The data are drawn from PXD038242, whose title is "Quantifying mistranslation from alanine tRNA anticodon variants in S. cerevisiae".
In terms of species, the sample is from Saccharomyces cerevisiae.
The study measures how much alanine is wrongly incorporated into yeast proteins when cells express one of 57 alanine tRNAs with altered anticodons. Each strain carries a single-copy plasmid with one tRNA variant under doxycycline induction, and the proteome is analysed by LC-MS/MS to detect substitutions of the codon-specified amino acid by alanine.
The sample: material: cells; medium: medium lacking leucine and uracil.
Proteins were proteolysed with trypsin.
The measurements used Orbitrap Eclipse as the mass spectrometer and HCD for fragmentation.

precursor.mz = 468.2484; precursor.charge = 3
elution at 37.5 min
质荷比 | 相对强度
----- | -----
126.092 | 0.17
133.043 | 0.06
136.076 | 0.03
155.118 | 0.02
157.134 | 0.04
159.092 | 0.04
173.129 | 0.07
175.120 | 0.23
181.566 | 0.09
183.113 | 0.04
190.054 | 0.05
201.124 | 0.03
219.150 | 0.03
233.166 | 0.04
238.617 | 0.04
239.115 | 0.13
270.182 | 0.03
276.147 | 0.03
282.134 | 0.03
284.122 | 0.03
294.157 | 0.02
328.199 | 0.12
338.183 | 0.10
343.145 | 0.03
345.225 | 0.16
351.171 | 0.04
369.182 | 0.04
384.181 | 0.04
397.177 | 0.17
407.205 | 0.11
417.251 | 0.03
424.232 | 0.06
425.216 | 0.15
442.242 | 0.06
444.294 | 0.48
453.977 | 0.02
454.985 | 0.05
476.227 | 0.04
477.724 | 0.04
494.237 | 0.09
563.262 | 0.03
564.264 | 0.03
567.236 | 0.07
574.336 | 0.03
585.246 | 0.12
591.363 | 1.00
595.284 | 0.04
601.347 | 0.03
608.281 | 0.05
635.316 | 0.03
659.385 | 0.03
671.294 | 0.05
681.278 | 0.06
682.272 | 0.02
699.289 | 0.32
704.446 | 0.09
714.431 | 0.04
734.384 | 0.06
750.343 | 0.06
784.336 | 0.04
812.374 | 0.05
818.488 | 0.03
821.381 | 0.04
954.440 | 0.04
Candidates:
- HTVSC[Carbamidomethyl]NIFVK[Acetyl]R (confident, 99%)
Modifications: carbamidomethylation on C5 and acetylation on K10
Monoisotopic mass: 1401.7187 Da
Explained intensity: 69%
Bonds covered: 9 of 10
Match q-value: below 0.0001
From protein: Nuclear polyadenylated RNA-binding protein 3 (NAB3, P38996)
Position in protein: 450-460
Organism: Saccharomyces cerevisiae
Measured neutral mass: 1401.723 Da
Order taken from the database: H1-T2
Interpreted peaks: y1 at 175.12 | y2 at 345.23 | y3 at 444.29 | y4 at 591.36 | y5 at 704.45 | y6 at 818.49 | b2 at 239.12 | b3 at 338.18 | b4 at 425.22 | b5 at 585.25 | b6 at 699.29 | b7 at 812.37 | y2-NH3 at 328.20 | y4-NH3 at 574.34 | b4-H2O at 407.21 | b5-H2O at 567.24 | b5-H2O^2 at 284.12 | b6-H2O at 681.28 | a6 at 671.29 | internal-TV-CO at 173.13 | internal-TV-H2O at 183.11 | internal-TV at 201.12 | internal-VK[Acetyl] at 270.18 | internal-FVK[Acetyl] at 417.25 | immonium K(ac)-NH3 at 126.09 | immonium C(cam) at 133.04